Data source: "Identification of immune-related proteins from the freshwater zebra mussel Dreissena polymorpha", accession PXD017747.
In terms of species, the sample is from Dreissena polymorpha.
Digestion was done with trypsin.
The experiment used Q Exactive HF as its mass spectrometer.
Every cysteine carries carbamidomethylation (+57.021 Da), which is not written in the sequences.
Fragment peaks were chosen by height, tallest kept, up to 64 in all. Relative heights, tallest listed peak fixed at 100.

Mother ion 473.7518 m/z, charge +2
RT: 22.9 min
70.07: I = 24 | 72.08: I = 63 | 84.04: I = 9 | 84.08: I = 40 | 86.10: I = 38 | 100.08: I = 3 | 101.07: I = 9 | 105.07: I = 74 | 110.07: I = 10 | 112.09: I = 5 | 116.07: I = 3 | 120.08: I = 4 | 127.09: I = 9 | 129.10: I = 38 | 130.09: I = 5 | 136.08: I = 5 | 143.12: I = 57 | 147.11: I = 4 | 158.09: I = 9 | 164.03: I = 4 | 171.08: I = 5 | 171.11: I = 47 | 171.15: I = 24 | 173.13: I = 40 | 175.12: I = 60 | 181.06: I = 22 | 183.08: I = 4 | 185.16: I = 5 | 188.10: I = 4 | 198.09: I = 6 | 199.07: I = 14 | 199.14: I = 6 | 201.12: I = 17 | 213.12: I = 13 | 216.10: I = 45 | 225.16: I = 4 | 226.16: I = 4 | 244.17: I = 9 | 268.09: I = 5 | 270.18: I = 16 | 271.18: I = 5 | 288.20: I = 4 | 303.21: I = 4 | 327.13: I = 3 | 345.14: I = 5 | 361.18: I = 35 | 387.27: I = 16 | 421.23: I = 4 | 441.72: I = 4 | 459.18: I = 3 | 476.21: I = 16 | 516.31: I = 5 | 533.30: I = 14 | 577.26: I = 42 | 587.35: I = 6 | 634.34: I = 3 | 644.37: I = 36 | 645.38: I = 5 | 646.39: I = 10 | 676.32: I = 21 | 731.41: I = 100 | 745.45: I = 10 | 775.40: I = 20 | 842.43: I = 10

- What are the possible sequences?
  {"SQSGAEVLR": "99%"}

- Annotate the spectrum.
    175.12 y(1)
  288.20 y(2)
  387.27 y(3)
  516.31 y(4)
  587.35 y(5)
  644.37 y(6)
  731.41 y(7)
  216.10 b(2)
  158.09 y(1)-NH3
  271.18 y(2)-NH3
  842.43 y(8)-NH3
  421.23 y(8)-H2O^2+
  198.09 b(2)-H2O
  199.07 b(2)-NH3
  188.10 a(2)
  345.14 int SGAE
  72.08 Imm-V
  84.04 Imm-E-H2O
  86.10 Imm-L/I
  101.07 Imm-Q
  112.09 Imm-R-NH3

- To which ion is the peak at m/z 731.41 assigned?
  At m/z 731.41: y(7), corresponding to the last 7 residues (SGAEVLR), charge 1+.

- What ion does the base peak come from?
  m/z 731.41 is labelled y(7), which refers to the last 7 residues (SGAEVLR), charge 1+.